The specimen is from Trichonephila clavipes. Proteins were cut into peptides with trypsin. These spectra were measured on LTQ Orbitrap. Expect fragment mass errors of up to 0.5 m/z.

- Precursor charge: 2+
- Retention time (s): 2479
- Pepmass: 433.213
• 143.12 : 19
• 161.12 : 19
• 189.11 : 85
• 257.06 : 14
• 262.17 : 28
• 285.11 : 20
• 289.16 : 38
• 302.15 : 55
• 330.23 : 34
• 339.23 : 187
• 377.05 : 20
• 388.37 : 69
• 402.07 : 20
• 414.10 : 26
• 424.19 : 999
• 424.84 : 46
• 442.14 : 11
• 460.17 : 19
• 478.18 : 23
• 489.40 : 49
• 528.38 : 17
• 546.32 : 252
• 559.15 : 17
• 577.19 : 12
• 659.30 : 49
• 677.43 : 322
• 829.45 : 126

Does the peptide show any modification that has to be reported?
None.

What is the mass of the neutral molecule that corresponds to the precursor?
It is 864.411 Da, since (m/z − 1.00728) × 2 gives that value.

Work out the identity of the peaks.
* 161.12 = a2
* 189.11 = b2
* 289.16 = y2
* 302.15 = b3-H2O
* 330.23 = y6-H2O^2
* 339.23 = y6^2
* 388.37 = y3
* 424.19 = parent-H2O^2
* 460.17 = b5-H2O
* 478.18 = b5
* 489.40 = y4
* 546.32 = y5
* 659.30 = y6-H2O
* 677.43 = y6

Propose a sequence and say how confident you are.
1. STMGTVNR | 99%

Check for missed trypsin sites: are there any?
None present.

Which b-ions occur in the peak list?
b2 and b5.

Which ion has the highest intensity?
For m/z 424.19, the assignment is parent-H2O^2: the whole peptide after loss of water.

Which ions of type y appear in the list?
y2, y3, y4, y5 and y6.